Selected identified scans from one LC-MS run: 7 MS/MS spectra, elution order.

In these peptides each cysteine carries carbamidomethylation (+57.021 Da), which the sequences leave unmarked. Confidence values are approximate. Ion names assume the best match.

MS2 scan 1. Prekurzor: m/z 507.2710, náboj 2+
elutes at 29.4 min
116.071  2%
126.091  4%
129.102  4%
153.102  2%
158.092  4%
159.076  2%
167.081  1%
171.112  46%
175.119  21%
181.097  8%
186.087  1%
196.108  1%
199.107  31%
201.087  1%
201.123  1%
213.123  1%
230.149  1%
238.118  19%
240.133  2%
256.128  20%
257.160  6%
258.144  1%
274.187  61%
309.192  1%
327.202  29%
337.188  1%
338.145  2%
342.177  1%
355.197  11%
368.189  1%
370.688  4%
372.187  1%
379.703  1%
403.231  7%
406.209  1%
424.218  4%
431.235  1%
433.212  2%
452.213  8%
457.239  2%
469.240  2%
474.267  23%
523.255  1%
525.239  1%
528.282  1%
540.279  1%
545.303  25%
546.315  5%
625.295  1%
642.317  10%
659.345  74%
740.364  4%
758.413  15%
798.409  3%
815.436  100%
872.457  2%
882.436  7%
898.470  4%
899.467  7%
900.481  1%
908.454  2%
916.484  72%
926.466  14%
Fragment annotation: y1 at 175.12; y2 at 274.19; y3 at 403.23; y4 at 474.27; y5 at 545.30; y6 at 659.35; y7 at 758.41; y8 at 815.44; y9 at 916.48; b2 at 199.11; b3 at 256.13; b4 at 355.20; b5 at 469.24; b6 at 540.28; y1-NH3 at 158.09; y2-NH3 at 257.16; y4-NH3 at 457.24; y5-NH3 at 528.28; y6-NH3 at 642.32; y8-NH3 at 798.41; y9-H2O at 898.47; b2-H2O at 181.10; b3-H2O at 238.12; b4-H2O at 337.19; b5-NH3 at 452.21; b6-NH3 at 523.26; a2 at 171.11; a4 at 327.20; internal-TG at 159.08; internal-NA at 186.09; internal-AE at 201.09; internal-TGV-H2O at 240.13; internal-TGV at 258.14; internal-GVNA at 342.18; internal-TGVN at 372.19
Plausible peptides:
1. PTGVNAAEVR [almost certain, 99%]

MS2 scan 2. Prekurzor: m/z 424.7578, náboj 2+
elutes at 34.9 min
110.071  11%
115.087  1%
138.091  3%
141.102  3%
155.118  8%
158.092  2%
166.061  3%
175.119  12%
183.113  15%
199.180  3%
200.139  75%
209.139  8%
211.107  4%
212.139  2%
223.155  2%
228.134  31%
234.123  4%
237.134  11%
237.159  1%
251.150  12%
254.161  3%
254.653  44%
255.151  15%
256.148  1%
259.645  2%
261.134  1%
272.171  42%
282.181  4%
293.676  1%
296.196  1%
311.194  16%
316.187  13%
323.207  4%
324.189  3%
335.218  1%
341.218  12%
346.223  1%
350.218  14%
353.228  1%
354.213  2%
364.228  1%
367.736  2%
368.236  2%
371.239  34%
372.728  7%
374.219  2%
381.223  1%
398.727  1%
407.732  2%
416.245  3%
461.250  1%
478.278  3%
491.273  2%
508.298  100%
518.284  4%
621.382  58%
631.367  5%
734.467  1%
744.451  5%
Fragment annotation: y1 at 175.12; y2 at 272.17; y3 at 371.24; y4 at 508.30; y4 2+ at 254.65; y5 at 621.38; y5 2+ at 311.19; y6 at 734.47; y6 2+ at 367.74; b2 at 228.13; b3 at 341.22; b4 at 478.28; y1-NH3 at 158.09; y2-H2O at 254.16; y3-H2O at 353.23; y3-NH3 at 354.21; y4-NH3 at 491.27; b2-NH3 at 211.11; b3-H2O at 323.21; b3-NH3 at 324.19; b4-NH3 at 461.25; a2 at 200.14; parent-NH3 2+ at 416.25; internal-HV-CO at 209.14; internal-IH-CO at 223.16; internal-HV at 237.13; internal-IH at 251.15; internal-IHV at 350.22; immonium H at 110.07
Plausible peptides:
1. NLIHVPR [almost certain, 99%]

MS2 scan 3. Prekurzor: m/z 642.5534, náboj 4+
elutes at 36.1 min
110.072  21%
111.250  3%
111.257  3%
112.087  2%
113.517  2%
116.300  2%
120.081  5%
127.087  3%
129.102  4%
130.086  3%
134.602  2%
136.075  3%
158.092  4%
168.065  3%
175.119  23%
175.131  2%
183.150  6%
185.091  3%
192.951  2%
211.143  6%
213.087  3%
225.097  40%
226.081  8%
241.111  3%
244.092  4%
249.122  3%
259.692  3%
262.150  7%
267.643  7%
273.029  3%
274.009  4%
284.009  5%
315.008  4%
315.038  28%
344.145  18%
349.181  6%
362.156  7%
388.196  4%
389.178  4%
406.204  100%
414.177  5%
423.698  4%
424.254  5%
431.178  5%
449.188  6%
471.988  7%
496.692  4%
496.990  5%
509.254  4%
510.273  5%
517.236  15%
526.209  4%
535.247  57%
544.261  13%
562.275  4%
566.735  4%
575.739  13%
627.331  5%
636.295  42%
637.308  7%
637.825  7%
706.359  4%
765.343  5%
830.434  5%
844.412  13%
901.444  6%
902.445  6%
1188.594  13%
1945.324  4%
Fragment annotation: y1 at 175.12; y2 at 262.15; y3 at 349.18; y4 at 406.20; y5 at 535.25; y6 at 636.30; y7 at 765.34; y11 at 1188.59; b2 at 225.10; b3 at 362.16; b4 at 449.19; b5 at 562.28; b15 2+ at 844.41; b16 2+ at 901.44; y1-NH3 at 158.09; y4-H2O at 388.20; y4-NH3 at 389.18; y5-H2O at 517.24; b3-H2O at 344.15; b4-H2O at 431.18; b5-H2O at 544.26; b8-H2O 2+ at 423.70; internal-PL-CO at 183.15; internal-PL at 211.14; internal-NE-H2O at 226.08; internal-NE at 244.09; internal-TF at 249.12; internal-FEH at 414.18; internal-PLVN at 424.25; immonium H at 110.07; immonium R-NH3 at 112.09; immonium F at 120.08
Plausible peptides:
1. SHHSISSQTFEHPLVNETEGSSR at M+1 [highly likely, 90%]

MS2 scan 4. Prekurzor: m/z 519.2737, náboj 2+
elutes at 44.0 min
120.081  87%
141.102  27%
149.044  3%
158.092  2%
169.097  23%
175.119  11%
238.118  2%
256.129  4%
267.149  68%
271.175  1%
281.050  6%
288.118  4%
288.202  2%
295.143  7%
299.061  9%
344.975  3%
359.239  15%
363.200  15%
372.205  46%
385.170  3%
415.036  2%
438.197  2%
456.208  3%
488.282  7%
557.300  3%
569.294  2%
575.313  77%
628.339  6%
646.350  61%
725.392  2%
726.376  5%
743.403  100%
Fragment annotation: y1 at 175.12; y2 at 288.20; y3 at 359.24; y4 at 488.28; y5 at 575.31; y6 at 646.35; y7 at 743.40; y7 2+ at 372.21; b2 at 295.14; y1-NH3 at 158.09; y2-NH3 at 271.18; y5-H2O at 557.30; y6-H2O at 628.34; y7-H2O at 725.39; y7-NH3 at 726.38; y7-H2O 2+ at 363.20; a2 at 267.15; internal-PA-CO at 141.10; internal-PA at 169.10; internal-PAS-H2O at 238.12; internal-PAS at 256.13; internal-ASE at 288.12; internal-PASE at 385.17; internal-PASEA at 456.21; internal-PASEAL at 569.29; immonium F at 120.08
Plausible peptides:
1. FFPASEALR [almost certain, 99%]

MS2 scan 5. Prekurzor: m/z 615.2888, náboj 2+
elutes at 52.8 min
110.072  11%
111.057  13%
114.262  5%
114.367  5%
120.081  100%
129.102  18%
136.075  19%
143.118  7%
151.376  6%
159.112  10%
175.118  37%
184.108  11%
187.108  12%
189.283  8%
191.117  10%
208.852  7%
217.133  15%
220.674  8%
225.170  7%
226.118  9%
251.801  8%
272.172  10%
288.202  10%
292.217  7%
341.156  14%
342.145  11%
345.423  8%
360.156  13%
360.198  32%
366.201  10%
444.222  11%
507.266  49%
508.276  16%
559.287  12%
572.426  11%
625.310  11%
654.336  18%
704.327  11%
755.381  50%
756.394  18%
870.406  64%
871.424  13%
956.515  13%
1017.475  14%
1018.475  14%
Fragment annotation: y1 at 175.12; y3 at 360.20; y4 at 507.27; y5 at 654.34; y6 at 755.38; y7 at 870.41; y8 at 1017.48; b3-H2O at 341.16; b3-NH3 at 342.15; a2 at 184.11; internal-PFD at 360.16; immonium F at 120.08; y8 isotope at 1018.48
Plausible peptides:
1. NPFDTFFGQR at M+1 [highly likely, 85%]
2. N[+0.9840]PFDTFFGQR [less likely, 5%]

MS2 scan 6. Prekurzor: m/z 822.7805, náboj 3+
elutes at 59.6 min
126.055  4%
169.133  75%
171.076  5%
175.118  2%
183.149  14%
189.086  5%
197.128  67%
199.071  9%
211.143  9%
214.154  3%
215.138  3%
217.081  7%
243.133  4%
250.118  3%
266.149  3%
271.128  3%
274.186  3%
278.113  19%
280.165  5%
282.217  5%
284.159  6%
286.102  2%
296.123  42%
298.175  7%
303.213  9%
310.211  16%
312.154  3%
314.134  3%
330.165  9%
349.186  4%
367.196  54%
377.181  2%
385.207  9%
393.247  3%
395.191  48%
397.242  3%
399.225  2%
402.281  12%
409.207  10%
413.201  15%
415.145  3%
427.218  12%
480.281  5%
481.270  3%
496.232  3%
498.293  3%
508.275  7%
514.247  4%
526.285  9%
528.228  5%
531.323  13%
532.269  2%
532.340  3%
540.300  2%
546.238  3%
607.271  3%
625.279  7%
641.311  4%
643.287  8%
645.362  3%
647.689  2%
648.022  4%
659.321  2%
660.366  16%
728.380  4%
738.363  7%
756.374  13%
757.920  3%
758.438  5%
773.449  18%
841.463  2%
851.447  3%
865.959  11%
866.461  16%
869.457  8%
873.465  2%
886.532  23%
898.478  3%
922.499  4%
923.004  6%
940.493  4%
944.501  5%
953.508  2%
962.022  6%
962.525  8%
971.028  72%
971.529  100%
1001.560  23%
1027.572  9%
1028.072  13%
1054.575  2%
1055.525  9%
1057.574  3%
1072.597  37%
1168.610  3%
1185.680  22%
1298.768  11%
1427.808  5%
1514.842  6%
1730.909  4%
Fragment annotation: y2 at 303.21; y3 at 402.28; y4 at 531.32; y5 at 660.37; y6 at 773.45; y7 at 886.53; y8 at 1001.56; y9 at 1072.60; y10 at 1185.68; y11 at 1298.77; y12 at 1427.81; y13 at 1514.84; y13 2+ at 757.92; y15 at 1730.91; y15 2+ at 865.96; y16 2+ at 922.50; y17 2+ at 971.03; y18 2+ at 1027.57; b2 at 217.08; b3 at 314.13; b4 at 413.20; b5 at 526.29; y17-H2O 2+ at 962.02; b2-H2O at 199.07; b3-H2O at 296.12; b4-H2O at 395.19; b5-H2O at 508.28; a2 at 189.09; a4 at 385.21; a5 at 498.29; internal-PV-CO at 169.13; internal-IP-CO at 183.15; internal-PV at 197.13; internal-IP at 211.14; internal-EL-CO at 215.14; internal-EL at 243.13; internal-SPV-H2O at 266.15; internal-PLS-H2O at 280.17; internal-SPV at 284.16; internal-PLS at 298.18; internal-PVI at 310.21; internal-LSE-H2O at 312.15; internal-LSE at 330.17; internal-SPVI at 397.24; internal-PLSE at 427.22; internal-PLSES at 514.25; internal-PLSESE at 643.29; y15 2+ isotope at 866.46; y16 2+ isotope at 923.00; y17-H2O 2+ isotope at 962.53; y17 2+ isotope at 971.53; y18 2+ isotope at 1028.07
Plausible peptides:
1. ESPVIPLSESELLADILEEVRK [almost certain, 99%]

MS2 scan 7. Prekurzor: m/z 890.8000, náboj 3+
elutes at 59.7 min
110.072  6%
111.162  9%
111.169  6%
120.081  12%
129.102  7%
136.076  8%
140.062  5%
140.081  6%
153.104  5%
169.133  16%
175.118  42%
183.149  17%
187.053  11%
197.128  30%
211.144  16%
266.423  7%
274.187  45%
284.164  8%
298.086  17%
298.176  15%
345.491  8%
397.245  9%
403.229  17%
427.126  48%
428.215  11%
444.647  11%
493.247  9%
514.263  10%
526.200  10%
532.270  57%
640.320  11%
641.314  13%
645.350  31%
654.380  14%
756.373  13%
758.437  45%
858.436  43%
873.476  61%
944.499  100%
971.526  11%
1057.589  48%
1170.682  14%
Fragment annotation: y1 at 175.12; y2 at 274.19; y3 at 403.23; y4 at 532.27; y5 at 645.35; y6 at 758.44; y7 at 873.48; y8 at 944.50; y9 at 1057.59; y10 at 1170.68; b8 at 858.44; y4-H2O at 514.26; b2-H2O at 187.05; internal-PV-CO at 169.13; internal-IP-CO at 183.15; internal-PV at 197.13; internal-IP at 211.14; internal-PLS at 298.18; internal-SPVI at 397.25
Plausible peptides:
1. GM[+15.9949]KESPVIPLSESELLADILEEVR [highly likely, 90%]

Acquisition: Material from Homo sapiens was analysed. The protease here was trypsin. The method of fragmentation was HCD.